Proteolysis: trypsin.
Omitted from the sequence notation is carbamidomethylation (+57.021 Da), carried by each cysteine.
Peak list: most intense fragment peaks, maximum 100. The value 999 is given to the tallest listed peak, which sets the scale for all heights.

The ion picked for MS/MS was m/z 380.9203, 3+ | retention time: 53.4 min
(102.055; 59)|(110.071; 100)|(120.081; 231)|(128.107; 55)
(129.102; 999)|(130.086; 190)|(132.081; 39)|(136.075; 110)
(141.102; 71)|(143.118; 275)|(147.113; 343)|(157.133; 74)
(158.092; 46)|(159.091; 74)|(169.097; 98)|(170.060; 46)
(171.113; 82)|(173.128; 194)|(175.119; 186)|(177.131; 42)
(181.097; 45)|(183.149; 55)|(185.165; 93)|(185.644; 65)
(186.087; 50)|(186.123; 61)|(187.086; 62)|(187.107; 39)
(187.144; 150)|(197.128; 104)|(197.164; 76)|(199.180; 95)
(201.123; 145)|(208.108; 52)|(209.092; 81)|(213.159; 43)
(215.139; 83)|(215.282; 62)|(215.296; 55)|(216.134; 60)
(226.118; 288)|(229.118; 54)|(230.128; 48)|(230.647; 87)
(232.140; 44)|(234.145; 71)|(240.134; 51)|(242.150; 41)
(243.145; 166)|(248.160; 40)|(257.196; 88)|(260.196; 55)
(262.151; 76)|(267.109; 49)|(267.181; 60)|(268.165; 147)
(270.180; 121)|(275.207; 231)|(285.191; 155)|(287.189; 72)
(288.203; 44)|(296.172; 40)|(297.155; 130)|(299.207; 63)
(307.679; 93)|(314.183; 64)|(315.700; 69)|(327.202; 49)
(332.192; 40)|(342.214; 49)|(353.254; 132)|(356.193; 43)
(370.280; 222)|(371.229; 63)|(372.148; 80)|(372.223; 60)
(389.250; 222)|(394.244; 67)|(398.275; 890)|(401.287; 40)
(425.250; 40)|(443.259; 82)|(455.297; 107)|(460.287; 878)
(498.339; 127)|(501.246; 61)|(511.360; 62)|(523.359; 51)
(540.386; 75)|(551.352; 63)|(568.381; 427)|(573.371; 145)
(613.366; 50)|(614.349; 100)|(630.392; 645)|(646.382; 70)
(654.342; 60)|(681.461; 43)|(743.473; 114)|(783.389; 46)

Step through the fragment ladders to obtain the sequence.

Precursor: m/z 380.9203; charge: 3+; neutral mass: 1139.739 Da.

From the C-terminus, the y series, with water plus one proton (19.018) as its origin:
y1 147.113: +128.095 = K
y2 275.207: +128.094 = K
y3 389.250: +114.043 = N
y4 460.287: +71.037 = A
y5 573.371: +113.084 = L/I
y6 630.392: +57.021 = G
y7 743.473: +113.081 = L/I
The gap from the last y ion to the whole peptide (MH+) is 397.27, which corresponds to an unread stretch

b ions in order from the N-terminus, measured from a proton (1.007):
b2 186.123: +185.116 = a gap, perhaps G + K
b3 285.191: +99.068 = V
b4 398.275: +113.084 = L/I
b5 511.360: +113.085 = L/I
b6 568.381: +57.021 = G
b7 681.461: +113.080 = L/I

So far the sequence reads (185.116 Da)VLLGLANKK, with masses in place of the unread parts. Any L could be I.

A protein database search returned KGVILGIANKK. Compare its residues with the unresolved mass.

185.116 = KG (calculated 185.116)
Total: 1139.739 Da calculated, 1139.739 Da from the precursor.

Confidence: 0.99
Fragment annotation: y1-18 (129.102); b4 (398.275); y4 (460.287); y6 (630.392); b6 (568.381); y1 (147.113); int LG-28 (143.118); y2 (275.207); y3 (389.250); a4 (370.280); y1-17 (130.086); int NK (243.145); b3 (285.191); b3-17 (268.165); y5 (573.371); int GVI (270.180); y7 (743.473); b2-17 (169.097); int VI-28 (185.165); a3 (257.196); y4^2 (230.647); y4-17 (443.259); int LG (171.113); a6 (540.386); y5^2 (287.189); y6^2 (315.700); int ANK (314.183); b6-17 (551.352); b5 (511.360); b2 (186.123); y3-17 (372.223); b3-18 (267.181); y6-17 (613.366); int AN (186.087); int AN-28 (158.092); int GIAN (356.193); b7 (681.461); int VI (213.159); int GIA (242.150)